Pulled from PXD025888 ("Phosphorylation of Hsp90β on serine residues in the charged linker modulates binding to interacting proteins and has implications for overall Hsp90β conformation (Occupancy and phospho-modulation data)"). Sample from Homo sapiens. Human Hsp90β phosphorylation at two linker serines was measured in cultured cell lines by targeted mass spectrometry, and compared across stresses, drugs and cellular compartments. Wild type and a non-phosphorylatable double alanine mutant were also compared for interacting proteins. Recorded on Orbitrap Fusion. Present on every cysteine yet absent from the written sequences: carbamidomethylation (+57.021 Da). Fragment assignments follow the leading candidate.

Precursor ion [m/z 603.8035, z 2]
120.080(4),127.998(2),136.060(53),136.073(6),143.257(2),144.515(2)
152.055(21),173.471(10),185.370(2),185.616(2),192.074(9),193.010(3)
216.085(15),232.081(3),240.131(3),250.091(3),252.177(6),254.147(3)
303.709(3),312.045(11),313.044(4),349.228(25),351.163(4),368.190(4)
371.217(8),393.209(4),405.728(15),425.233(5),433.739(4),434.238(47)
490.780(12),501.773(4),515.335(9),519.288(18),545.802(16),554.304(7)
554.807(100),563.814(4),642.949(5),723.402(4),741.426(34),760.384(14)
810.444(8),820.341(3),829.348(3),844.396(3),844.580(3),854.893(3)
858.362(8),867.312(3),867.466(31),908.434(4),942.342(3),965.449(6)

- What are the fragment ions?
  y2+ 252.177 | y3+ 349.228 | y4+ 515.335 | y6+ 741.426 | y6++ 371.217 | y7+ 908.434 | y8+ 965.449 | b8+ 858.362 | y7-H3PO4+ 810.444 | y7-H3PO4++ 405.728 | y8-H3PO4+ 867.466 | y8-H3PO4++ 434.238 | y9-H3PO4++ 490.780 | y10-H3PO4++ 519.288 | b5-H3PO4+ 368.190 | b8-H3PO4+ 760.384 | precursor-H3PO4++ 554.807 | internal PER[Label:13C(6)15N(4)] 393.209

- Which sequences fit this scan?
  AGLGS[Phospho]PER[Label:13C(6)15N(4)]PPK[Label:13C(6)15N(2)]
Estimated probability: 99%